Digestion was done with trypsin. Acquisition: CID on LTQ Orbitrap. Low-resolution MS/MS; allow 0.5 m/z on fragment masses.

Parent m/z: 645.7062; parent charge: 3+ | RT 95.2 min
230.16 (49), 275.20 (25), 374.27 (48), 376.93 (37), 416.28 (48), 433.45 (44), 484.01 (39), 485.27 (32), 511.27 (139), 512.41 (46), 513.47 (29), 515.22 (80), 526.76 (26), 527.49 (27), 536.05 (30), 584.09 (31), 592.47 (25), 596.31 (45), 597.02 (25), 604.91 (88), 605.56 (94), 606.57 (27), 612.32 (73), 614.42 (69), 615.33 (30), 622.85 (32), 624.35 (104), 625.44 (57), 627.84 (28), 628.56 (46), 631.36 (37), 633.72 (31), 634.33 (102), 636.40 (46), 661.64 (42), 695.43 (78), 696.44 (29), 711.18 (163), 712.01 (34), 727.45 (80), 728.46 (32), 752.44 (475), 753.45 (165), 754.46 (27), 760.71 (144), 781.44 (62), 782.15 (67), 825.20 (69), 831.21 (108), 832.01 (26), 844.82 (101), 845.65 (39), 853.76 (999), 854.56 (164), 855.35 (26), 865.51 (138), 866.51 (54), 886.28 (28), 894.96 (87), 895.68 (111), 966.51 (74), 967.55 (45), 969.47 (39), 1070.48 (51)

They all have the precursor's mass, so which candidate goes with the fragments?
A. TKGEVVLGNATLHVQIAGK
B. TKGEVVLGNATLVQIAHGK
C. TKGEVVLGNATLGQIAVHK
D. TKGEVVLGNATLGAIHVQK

TKGEVVLGNATLGAIHVQK, candidate D.

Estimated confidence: confident, 99%
Peak assignments:
m/z 230.16: b2+
m/z 275.20: y2+
m/z 374.27: y3+
m/z 416.28: b4+
m/z 485.27: b10++
m/z 511.27: y4+
m/z 512.41: y4+ isotope
m/z 515.22: b5+
m/z 592.47: b12++
m/z 604.91: y12++
m/z 614.42: b6+
m/z 615.33: b6+ isotope
m/z 624.35: y5+
m/z 695.43: y6+
m/z 696.44: y6+ isotope
m/z 711.18: y14++
m/z 727.45: b7+
m/z 728.46: b7+ isotope
m/z 752.44: y7+
m/z 753.45: y7+ isotope
m/z 760.71: y15++
m/z 781.44: b16++
m/z 831.21: b17++
m/z 853.76: y17++
m/z 865.51: y8+
m/z 866.51: y8+ isotope
m/z 894.96: b18++
m/z 966.51: y9+
m/z 967.55: y9+ isotope
m/z 969.47: b10+
m/z 1070.48: b11+